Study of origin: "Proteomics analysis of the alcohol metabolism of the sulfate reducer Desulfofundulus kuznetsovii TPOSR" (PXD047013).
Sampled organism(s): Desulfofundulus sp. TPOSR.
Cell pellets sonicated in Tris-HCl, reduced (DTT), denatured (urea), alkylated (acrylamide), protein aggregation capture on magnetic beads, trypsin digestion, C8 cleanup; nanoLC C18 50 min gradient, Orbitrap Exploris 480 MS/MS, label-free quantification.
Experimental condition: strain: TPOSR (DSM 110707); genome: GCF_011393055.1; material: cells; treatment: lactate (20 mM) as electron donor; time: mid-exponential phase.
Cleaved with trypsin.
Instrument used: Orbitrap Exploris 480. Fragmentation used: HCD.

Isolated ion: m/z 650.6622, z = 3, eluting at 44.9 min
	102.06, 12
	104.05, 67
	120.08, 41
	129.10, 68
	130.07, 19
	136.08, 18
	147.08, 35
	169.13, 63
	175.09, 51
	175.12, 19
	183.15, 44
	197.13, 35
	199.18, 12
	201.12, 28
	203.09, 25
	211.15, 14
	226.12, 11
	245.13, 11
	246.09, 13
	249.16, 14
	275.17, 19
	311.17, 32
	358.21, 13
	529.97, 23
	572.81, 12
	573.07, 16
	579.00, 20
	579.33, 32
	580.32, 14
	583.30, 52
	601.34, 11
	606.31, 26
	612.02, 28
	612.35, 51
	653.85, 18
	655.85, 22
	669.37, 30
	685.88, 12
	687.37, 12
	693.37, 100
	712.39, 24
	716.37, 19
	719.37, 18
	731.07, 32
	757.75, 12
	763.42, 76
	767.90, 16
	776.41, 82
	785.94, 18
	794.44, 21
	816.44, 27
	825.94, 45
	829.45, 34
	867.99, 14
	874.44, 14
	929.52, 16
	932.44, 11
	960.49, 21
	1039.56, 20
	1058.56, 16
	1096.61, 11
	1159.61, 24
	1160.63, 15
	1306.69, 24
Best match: MAPVNMFTELFGHTVKQ, 99%
Mods: none
Chemical formula: C88H136N22O24S2
Theoretical neutral mass: 1948.9539 Da
Error: +5.6 ppm
Share of listed intensity explained: 34%
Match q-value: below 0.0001
From protein: Amino acid/polyamine/organocation transporter, APC superfamily (SAMN02745219_02742, A0A1M6JYS6)
Protein positions: 469-485
Measured neutral mass: 1948.965 Da
Stretches of unproven order: M1-A2, P3-N5, H13-V15
Interpreted peaks:
	102.06, 12 = imm. E
	104.05, 67 = imm. M
	120.08, 41 = imm. F
	129.10, 68 = none
	130.07, 19 = none
	136.08, 18 = none
	147.08, 35 = y1
	169.13, 63 = none
	175.09, 51 = a2
	175.12, 19 = none
	183.15, 44 = none
	197.13, 35 = none
	199.18, 12 = none
	201.12, 28 = none
	203.09, 25 = b2
	211.15, 14 = none
	226.12, 11 = none
	245.13, 11 = none
	246.09, 13 = none
	249.16, 14 = none
	275.17, 19 = y2
	311.17, 32 = int PVN
	358.21, 13 = none
	529.97, 23 = none
	572.81, 12 = none
	573.07, 16 = none
	579.00, 20 = none
	579.33, 32 = none
	580.32, 14 = y10(2+)
	583.30, 52 = y15(3+)
	601.34, 11 = none
	606.31, 26 = none
	612.02, 28 = none
	612.35, 51 = y5
	653.85, 18 = y11(2+)
	655.85, 22 = none
	669.37, 30 = y6
	685.88, 12 = none
	687.37, 12 = none
	693.37, 100 = none
	712.39, 24 = none
	716.37, 19 = none
	719.37, 18 = y12(2+)
	731.07, 32 = none
	757.75, 12 = none
	763.42, 76 = none
	767.90, 16 = none
	776.41, 82 = none
	785.94, 18 = none
	794.44, 21 = none
	816.44, 27 = y7
	825.94, 45 = none
	829.45, 34 = none
	867.99, 14 = none
	874.44, 14 = y15(2+)
	929.52, 16 = y8
	932.44, 11 = none
	960.49, 21 = none
	1039.56, 20 = none
	1058.56, 16 = y9
	1096.61, 11 = none
	1159.61, 24 = y10
	1160.63, 15 = none
	1306.69, 24 = y11